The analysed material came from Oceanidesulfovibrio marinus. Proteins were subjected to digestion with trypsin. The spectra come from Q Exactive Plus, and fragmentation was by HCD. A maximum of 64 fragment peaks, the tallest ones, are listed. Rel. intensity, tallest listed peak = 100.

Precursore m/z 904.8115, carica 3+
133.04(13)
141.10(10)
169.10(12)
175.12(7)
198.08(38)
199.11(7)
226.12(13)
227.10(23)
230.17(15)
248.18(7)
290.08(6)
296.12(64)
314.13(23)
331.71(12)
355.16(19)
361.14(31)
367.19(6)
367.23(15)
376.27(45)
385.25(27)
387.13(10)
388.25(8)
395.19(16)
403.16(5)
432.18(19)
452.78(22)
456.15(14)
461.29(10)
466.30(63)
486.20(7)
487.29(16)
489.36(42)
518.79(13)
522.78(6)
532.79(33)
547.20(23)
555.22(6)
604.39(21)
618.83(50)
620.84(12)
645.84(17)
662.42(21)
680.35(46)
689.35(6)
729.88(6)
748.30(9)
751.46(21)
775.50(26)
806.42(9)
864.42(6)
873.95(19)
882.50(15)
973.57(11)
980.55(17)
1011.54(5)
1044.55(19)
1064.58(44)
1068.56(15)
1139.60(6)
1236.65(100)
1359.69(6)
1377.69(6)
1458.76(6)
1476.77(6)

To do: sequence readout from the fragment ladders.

A neutral mass of 2711.413 Da follows from the precursor at m/z 904.8115 with charge 3+.

y ladder, read from the C-terminal end, beginning with water plus a proton (19.018):
y1 376.27: +357.25 = K(+229.16)
y2 489.36: +113.09 = L/I
y3 604.39: +115.03 = D
y4 751.46: +147.07 = F
y5 882.50: +131.04 = M
y6 1011.54: +129.04 = E
y7 1068.56: +57.02 = G
y8 1139.60: +71.04 = A
y9 1236.65: +97.05 = P
Step from the last y ion to MH+: 1475.77 = a gap of unknown composition

b series (read from the N-terminus; start 1.007, a proton):
b1 367.23: +366.22 = H with the terminal +229.16
b2 466.30: +99.07 = V
b4 662.42: +196.12 = possibly P + V
b5 775.50: +113.08 = L/I
b7 1064.58: +289.08 = possibly C(+57.02) + E
b 1377.69: +313.11 = a gap of unknown composition
b 1476.77: +99.08 = V

Putting the steps together: [TMT6plex]-HV{196.12}L{289.08}{313.11}VPAGEMFDLK[TMT6plex]. This is not a full sequence. Any L could be I.

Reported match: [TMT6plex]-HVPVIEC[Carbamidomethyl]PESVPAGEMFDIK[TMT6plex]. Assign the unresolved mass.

- PV: calculated 196.121, observed 196.12
- EC[Carbamidomethyl]: calculated 289.073, observed 289.08
- PES: calculated 313.127, observed 313.11
Its calculated mass is 2711.407 Da, and the precursor gives 2711.413.

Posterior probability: 0.99
Peak assignments: 133.04 [imm(C(cam))], 141.10 [internal PA-CO], 169.10 [internal PA], 199.11 [internal PE-CO], 226.12 [internal PAG], 227.10 [internal PE], 230.17 [intact tag], 290.08 [internal EC[Carbamidomethyl]], 296.12 [internal PES-H2O], 314.13 [internal PES], 331.71 [b4^2], 355.16 [internal PAGE], 367.23 [b1], 376.27 [y1], 387.13 [internal EC[Carbamidomethyl]P], 388.25 [b5^2], 403.16 [internal IEC[Carbamidomethyl]], 452.78 [b6^2], 466.30 [b2], 486.20 [internal PAGEM], 489.36 [y2], 532.79 [b7^2], 604.39 [y3], 618.83 [y9^2], 645.84 [b9^2], 662.42 [b4], 680.35 [b10-H2O^2], 689.35 [b10^2], 729.88 [b11-H2O^2], 751.46 [y4], 775.50 [b5], 882.50 [y5], 1011.54 [y6], 1064.58 [b7], 1068.56 [y7], 1139.60 [y8], 1236.65 [y9], 1359.69 [b10-H2O], 1377.69 [b10], 1458.76 [b11-H2O], 1476.77 [b11]